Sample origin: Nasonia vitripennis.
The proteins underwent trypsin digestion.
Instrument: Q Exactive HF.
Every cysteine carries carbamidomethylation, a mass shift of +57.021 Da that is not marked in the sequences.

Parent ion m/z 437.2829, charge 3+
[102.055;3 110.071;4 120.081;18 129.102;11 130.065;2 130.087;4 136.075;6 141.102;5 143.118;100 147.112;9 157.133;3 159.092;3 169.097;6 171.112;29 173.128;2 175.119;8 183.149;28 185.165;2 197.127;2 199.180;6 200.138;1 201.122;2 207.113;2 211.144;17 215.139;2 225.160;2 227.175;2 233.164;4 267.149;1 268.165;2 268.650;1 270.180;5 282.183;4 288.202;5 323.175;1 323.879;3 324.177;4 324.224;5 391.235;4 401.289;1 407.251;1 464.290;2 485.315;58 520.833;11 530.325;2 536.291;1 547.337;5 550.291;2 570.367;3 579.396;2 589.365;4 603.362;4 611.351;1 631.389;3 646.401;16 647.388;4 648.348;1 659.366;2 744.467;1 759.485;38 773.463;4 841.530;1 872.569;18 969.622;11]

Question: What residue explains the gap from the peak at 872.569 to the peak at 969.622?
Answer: Subtraction gives 97.053, which matches the residue mass of proline (P) (97.053).

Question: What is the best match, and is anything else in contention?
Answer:
* GIVAPLLVRPFK (very strong)

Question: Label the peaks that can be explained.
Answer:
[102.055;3 [?] 110.071;4 [?] 120.081;18 [imm F] 129.102;11 [y1-H2O] 130.065;2 [?] 130.087;4 [y1-NH3] 136.075;6 [?] 141.102;5 [int AP-CO] 143.118;100 [a2] 147.112;9 [y1] 157.133;3 [?] 159.092;3 [?] 169.097;6 [int AP] 171.112;29 [b2] 173.128;2 [?] 175.119;8 [?] 183.149;28 [int PL-CO] 185.165;2 [?] 197.127;2 [?] 199.180;6 [int LL-CO] 200.138;1 [?] 201.122;2 [?] 207.113;2 [?] 211.144;17 [int PL] 215.139;2 [?] 225.160;2 [?] 227.175;2 [int LL] 233.164;4 [?] 267.149;1 [?] 268.165;2 [int VAP] 268.650;1 [?] 270.180;5 [b3] 282.183;4 [int APL] 288.202;5 [?] 323.175;1 [?] 323.879;3 [?] 324.177;4 [?] 324.224;5 [?] 391.235;4 [y3] 401.289;1 [?] 407.251;1 [?] 464.290;2 [?] 485.315;58 [y8(2+)] 520.833;11 [y9(2+)] 530.325;2 [?] 536.291;1 [?] 547.337;5 [y4] 550.291;2 [?] 570.367;3 [y10(2+)] 579.396;2 [int PLLVR] 589.365;4 [?] 603.362;4 [?] 611.351;1 [?] 631.389;3 [?] 646.401;16 [y5] 647.388;4 [?] 648.348;1 [?] 659.366;2 [?] 744.467;1 [?] 759.485;38 [y6] 773.463;4 [?] 841.530;1 [?] 872.569;18 [y7] 969.622;11 [y8]]

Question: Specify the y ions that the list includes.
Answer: y1, y3, y4, y5, y6, y7, y8, y9 and y10.